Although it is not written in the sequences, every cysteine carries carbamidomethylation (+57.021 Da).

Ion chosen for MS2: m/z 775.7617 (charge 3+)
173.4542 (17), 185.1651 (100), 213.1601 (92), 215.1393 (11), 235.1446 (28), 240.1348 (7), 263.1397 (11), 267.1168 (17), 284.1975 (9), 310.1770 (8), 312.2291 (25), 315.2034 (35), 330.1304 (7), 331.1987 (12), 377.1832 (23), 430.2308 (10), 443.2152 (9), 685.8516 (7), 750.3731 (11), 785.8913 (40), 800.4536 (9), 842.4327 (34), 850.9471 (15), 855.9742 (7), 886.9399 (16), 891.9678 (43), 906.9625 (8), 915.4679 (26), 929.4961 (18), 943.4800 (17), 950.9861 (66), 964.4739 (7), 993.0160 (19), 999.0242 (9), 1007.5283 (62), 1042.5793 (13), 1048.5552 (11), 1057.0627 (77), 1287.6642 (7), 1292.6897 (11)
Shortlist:
1. VIVIAEEIVTEEEIRRDPSK 0.90
Mods: none
Calculated mass: 2324.2587 Da
Matched intensity: 59%
Protein match: Glutaconate CoA-transferase subunit A (gctA, D5RC25)
Protein's organism: Fusobacterium nucleatum
Order taken from the database: V1-I2, E7-D17, P18-K20
Peak labels:
185.1651  a2+
213.1601  b2+
284.1975  internal VIA
312.2291  b3+
330.1304  internal AEE
331.1987  y3+
443.2152  internal IAEE
842.4327  y14-NH3++
850.9471  y14++
906.9625  y15-NH3++
915.4679  y15++
950.9861  y16++
999.0242  y17-NH3++
1007.5283  y17++
1048.5552  y18-NH3++
1057.0627  y18++

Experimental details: The sample analysed here came from Fusobacterium nucleatum subsp. nucleatum ATCC 23726. Sample conditions: strain: ATCC 23726; material: cells; genome: NZ_CP028109.1. Peptides were generated by digestion with trypsin. The fragmentation method was HCD, and the measurements were made on Orbitrap Fusion.